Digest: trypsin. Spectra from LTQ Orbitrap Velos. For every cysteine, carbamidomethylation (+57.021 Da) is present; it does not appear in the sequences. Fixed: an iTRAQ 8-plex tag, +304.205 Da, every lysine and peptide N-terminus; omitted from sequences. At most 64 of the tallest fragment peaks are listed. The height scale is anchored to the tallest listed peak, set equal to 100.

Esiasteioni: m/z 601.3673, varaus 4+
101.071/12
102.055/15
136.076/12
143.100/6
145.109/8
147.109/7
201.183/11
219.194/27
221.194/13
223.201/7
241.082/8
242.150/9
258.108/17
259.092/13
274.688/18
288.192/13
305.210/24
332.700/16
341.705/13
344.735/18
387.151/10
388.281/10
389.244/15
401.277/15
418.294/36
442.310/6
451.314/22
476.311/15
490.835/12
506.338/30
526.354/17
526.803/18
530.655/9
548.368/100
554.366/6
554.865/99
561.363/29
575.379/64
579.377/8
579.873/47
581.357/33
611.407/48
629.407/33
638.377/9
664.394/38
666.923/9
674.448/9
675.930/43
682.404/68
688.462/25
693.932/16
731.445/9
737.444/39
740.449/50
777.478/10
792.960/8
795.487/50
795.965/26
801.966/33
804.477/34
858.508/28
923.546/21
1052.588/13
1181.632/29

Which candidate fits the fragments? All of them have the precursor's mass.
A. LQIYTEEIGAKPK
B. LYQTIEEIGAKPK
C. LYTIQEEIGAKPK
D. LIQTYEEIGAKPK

Final answer: C, LYTIQEEIGAKPK. The counts of b and y ions that match are 13 for A, 14 for B, 17 for C and 13 for D.

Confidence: confident, 99%
Assigned peaks: [(101.07, "Imm-Q"), (102.06, "Imm-E"), (136.08, "Imm-Y"), (241.08, "int(EE-H2O)"), (242.15, "int(IQ)"), (258.11, "int(QE)"), (259.09, "int(EE)"), (274.69, "y2^2"), (305.21, "cleaved tag"), (387.15, "int(QEE)"), (418.29, "b1"), (451.31, "y1"), (490.84, "y3^2"), (526.35, "y4^2"), (548.37, "y2"), (554.87, "y5^2"), (561.36, "int(GAK)"), (581.36, "b2"), (611.41, "y6^2"), (664.39, "b3-H2O"), (666.92, "y7-H2O^2"), (674.45, "int(IGAK)"), (675.93, "y7^2"), (682.40, "b3"), (731.45, "y8-H2O^2"), (740.45, "y8^2"), (777.48, "b4-H2O"), (795.49, "b4"), (795.97, "y9-NH3^2"), (804.48, "y9^2"), (923.55, "b5"), (1052.59, "b6"), (1181.63, "b7")]